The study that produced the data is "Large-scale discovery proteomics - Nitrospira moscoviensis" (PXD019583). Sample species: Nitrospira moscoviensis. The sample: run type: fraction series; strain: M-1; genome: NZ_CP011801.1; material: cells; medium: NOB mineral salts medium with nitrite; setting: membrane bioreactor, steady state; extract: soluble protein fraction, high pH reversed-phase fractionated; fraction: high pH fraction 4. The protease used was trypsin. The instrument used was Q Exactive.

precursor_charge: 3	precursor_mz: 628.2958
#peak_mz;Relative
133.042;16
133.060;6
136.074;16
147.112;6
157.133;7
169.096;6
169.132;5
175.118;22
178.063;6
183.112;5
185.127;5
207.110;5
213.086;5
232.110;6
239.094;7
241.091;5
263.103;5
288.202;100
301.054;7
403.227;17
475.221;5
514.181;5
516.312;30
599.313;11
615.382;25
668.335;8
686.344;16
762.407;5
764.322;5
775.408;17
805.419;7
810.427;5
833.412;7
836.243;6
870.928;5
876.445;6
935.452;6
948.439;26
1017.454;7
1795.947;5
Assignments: 175.118 (y1 +R) | 288.202 (y2 +L) | 403.227 (y3 +D) | 516.312 (y4 +L) | 615.382 (y5 +V) | 775.408 (y6 +C[Carbamidomethyl]) | 185.127 (b2 +AL) | 599.313 (b5 +REE) | 686.344 (b6 +S) | 833.412 (b7 +F) | 948.439 (b8 +D) | 668.335 (b6-H2O) | 157.133 (a2) | 805.419 (a7) | 263.103 (int. FD) | 133.042 (immonium C(cam))
Top hit: ALREESFDC[Carbamidomethyl]C[Carbamidomethyl]VLDLR 0.99
Modifications: carbamidomethylation on C9 and carbamidomethylation on C10; Formula: C78H127N23O27S2; Monoisotopic mass: 1881.8713 Da; Error: -3.0 ppm; Share of listed intensity explained: 69%; Bonds covered: 11 of 14; From protein: histidine kinase (NITMOv2_2703, A0A0K2GE31); Species: Nitrospira moscoviensis; Residues the ladder does not order: A1-L2, R3-E5